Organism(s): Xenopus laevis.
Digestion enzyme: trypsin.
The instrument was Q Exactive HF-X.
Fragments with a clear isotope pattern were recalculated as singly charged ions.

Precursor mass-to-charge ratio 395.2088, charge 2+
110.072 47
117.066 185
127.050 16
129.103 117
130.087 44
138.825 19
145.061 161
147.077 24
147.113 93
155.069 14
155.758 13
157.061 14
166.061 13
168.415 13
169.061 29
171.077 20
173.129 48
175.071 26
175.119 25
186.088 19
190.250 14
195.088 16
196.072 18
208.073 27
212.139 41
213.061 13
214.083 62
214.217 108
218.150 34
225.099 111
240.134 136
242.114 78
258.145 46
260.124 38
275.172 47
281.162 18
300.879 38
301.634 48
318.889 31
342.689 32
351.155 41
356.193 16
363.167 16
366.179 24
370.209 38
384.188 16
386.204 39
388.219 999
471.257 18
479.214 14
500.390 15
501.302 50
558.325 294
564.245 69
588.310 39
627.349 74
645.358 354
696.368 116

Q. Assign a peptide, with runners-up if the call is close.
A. GSSGLP(ox)GAK - 90%

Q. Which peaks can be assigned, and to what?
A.
- 388.22: y4
- 645.36: y7
- 558.33: y6
- 117.07: a2
- 145.06: b2
- 129.10: y1-H2O
- 147.11: y1
- 242.11: internal P(ox)GA
- 627.35: y7-H2O
- 214.08: b3-H2O
- 501.30: y5
- 275.17: y3
- 258.15: y3-NH3
- 130.09: y1-NH3
- 386.20: precursor-H2O²⁺
- 370.21: y4-H2O
- 218.15: y2
- 175.07: internal SS
- 147.08: internal SS-CO
- 171.08: internal P(ox)G
- 384.19: b5-H2O
- 127.05: b2-H2O
- 157.06: internal SS-H2O

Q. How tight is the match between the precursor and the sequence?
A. From the calculated m/z, 395.2087, an error of +0.3 ppm follows.